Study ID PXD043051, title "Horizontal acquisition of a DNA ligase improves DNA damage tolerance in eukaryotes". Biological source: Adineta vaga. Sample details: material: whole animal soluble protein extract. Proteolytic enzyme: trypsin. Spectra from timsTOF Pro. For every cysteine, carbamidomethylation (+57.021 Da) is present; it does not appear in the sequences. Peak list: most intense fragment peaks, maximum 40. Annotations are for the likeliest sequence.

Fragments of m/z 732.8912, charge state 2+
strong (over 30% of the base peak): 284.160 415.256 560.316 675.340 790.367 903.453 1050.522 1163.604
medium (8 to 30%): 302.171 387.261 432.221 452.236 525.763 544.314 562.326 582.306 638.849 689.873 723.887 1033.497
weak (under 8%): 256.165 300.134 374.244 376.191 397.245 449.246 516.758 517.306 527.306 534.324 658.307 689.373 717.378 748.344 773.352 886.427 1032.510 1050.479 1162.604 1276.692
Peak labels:
mz,ion
432.221,y3
560.316,y4
675.340,y5
790.367,y6
903.453,y7
452.236,y7^2
1050.522,y8
525.763,y8^2
1163.604,y9
582.306,y9^2
1276.692,y10
638.849,y10^2
689.373,y11^2
302.171,b3
415.256,b4
562.326,b5
1162.604,b10
886.427,y7-NH3
1032.510,y8-H2O
1033.497,y8-NH3
516.758,y8-H2O^2
284.160,b3-H2O
397.245,b4-H2O
544.314,b5-H2O
387.261,a4
723.887,parent-H2O^2
374.244,int(LLF)
Top candidate: STLLFLDDKEQR [high, 99%]
PTMs: none
Monoisotopic mass: 1463.7620 Da
Precursor mass error: +4.0 ppm
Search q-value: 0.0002
Order not shown by the fragments: Q11-R12